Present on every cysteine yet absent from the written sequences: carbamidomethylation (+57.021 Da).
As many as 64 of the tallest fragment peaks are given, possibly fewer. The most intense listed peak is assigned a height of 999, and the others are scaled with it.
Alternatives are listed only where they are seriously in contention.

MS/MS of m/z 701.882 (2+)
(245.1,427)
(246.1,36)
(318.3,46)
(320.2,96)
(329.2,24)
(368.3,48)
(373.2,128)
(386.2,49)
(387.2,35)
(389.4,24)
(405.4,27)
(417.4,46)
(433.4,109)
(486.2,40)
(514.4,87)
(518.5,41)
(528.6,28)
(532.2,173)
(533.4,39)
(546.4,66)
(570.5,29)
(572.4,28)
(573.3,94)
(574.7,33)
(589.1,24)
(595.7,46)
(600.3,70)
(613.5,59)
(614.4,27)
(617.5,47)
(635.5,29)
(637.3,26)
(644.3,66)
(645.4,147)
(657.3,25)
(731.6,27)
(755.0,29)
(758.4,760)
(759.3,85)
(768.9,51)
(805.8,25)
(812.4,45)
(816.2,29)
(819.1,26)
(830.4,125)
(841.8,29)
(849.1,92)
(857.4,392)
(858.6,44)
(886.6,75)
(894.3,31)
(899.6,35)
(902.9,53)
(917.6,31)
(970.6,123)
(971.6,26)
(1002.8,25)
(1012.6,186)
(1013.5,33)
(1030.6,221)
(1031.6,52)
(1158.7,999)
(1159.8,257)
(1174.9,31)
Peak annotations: {"y2 +PE": 245.1, "y3 +K": 373.2, "y4 +L": 486.2, "y5 +S": 573.3, "y6 +A": 644.3, "y8 +GG": 758.4, "y9 +V": 857.4, "y10 +L": 970.6, "b4": 433.4, "b5 +L": 546.4, "b6 +V": 645.4, "b9 +GGA": 830.4, "b10 +S": 917.6, "b11 +L": 1030.6, "b12 +K": 1158.7, "b9-H2O": 812.4, "b11-H2O": 1012.6, "y9 isotope": 858.6, "y10 isotope": 971.6, "b11-H2O isotope": 1013.5, "b11 isotope": 1031.6, "b12 isotope": 1159.8}
Top hit: IDGFLVGGASLKPE
Certainty: 0.99
Modified residues: none; Molecular formula: C64H103N15O20; Bond coverage: 8 of 13; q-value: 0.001; Precursor neutral mass: 1401.749 Da; Termini: one end was not made by the enzyme; Order not shown by the fragments: I1-F4, P13-E14

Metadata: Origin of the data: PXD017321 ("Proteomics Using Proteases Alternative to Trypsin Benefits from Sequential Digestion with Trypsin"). The sample is from Schizosaccharomyces pombe OY26. The sample: strain: oy26; material: whole cell lysate; extract: in-gel digest with GluC. Digestion of the proteins employed Glu-C. The instrument in this experiment was LTQ Orbitrap Elite; ions were fragmented by CID. The fragment scans are low resolution (about ±0.5 m/z).